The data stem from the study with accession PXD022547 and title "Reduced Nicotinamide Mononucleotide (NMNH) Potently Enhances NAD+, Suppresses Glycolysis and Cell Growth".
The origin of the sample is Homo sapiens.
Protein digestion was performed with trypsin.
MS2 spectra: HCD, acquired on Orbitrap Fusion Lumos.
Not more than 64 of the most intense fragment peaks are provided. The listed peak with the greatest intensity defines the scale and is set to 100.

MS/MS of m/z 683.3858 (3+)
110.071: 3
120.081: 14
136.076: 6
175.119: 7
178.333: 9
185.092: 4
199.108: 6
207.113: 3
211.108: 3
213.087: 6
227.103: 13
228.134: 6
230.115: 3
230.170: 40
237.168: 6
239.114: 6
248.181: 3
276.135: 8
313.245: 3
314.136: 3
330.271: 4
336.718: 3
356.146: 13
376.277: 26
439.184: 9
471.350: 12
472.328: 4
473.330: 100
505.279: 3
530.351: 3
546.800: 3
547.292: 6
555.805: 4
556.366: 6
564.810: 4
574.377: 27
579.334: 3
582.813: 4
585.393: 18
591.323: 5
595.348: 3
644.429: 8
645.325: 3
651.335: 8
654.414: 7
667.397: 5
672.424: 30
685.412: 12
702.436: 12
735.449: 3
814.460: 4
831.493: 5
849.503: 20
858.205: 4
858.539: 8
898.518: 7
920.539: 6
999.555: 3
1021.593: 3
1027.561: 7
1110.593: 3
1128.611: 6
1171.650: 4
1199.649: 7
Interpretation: K(+229.16)LNSPEETAFQTPK(+229.16)
Assignment confidence: secure
Mods: a TMT 6/10/11-plex tag on K1 and a TMT 6/10/11-plex tag on K14 | Chemical formula: C86[13C]8H152N20[15N]2O28 | Monoisotopic mass: 2047.1356 Da | Precursor error: +0.0 ppm | Cleavages seen: 11 of 13 | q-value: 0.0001 | Protein: Nucleoporin NDC1 (NDC1, Q9BTX1) | Order not fixed by the main ion series: K1-L2, P5-E6
Marked peaks:
mz,ion
120.081,immonium F
185.092,int SP
199.108,int TP
227.103,int PE
228.134,int LN
230.115,int QT
230.170,intact tag
237.168,y2++
276.135,int FQ
314.136,int SPE
330.271,a1
336.718,b4++
356.146,int PEE
376.277,y1
471.350,b2
473.330,y2
505.279,b7-H2O++
555.805,b8-H2O++
556.366,y3-H2O
564.810,b8++
574.377,y3
585.393,b3
591.323,b9-H2O++
644.429,a4
654.414,b4-H2O
672.424,b4
685.412,y4-NH3
702.436,y4
831.493,y5-H2O
849.503,y5
898.518,b6
920.539,y6
1021.593,y7
1027.561,b7
1110.593,b8-H2O
1128.611,b8
1171.650,a9
1199.649,b9